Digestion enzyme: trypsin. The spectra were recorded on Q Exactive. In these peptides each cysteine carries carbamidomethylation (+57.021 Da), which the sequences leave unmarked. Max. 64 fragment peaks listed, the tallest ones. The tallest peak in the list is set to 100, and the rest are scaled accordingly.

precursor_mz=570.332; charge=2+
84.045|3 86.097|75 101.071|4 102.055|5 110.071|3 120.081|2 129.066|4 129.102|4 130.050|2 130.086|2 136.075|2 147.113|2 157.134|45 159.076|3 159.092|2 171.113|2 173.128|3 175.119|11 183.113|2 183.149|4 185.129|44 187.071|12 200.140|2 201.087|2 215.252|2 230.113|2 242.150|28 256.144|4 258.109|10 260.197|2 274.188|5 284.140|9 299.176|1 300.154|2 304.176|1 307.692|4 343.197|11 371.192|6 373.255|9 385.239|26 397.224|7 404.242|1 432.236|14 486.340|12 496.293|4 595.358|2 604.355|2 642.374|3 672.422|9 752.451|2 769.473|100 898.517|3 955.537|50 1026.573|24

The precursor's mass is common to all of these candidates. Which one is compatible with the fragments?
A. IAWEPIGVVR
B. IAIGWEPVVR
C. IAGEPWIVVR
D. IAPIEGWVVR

C fits best.

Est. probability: 99%
Ions assigned: 84.045 imm(E-H2O), 86.097 imm(L/I), 101.071 int(AG-CO), 102.055 imm(E), 129.066 int(AG), 157.134 a2, 159.076 int(GE-CO), 159.092 imm(W), 175.119 y1, 185.129 b2, 187.071 int(GE), 242.150 b3, 256.144 int(PW-CO), 258.109 int(AGE), 274.188 y2, 284.140 int(PW), 343.197 a4, 371.192 b4, 373.255 y3, 385.239 y6 2+, 397.224 int(PWI), 486.340 y4, 496.293 int(PWIV), 595.358 int(PWIVV), 672.422 y5, 752.451 y6-NH3, 769.473 y6, 898.517 y7, 955.537 y8, 1026.573 y9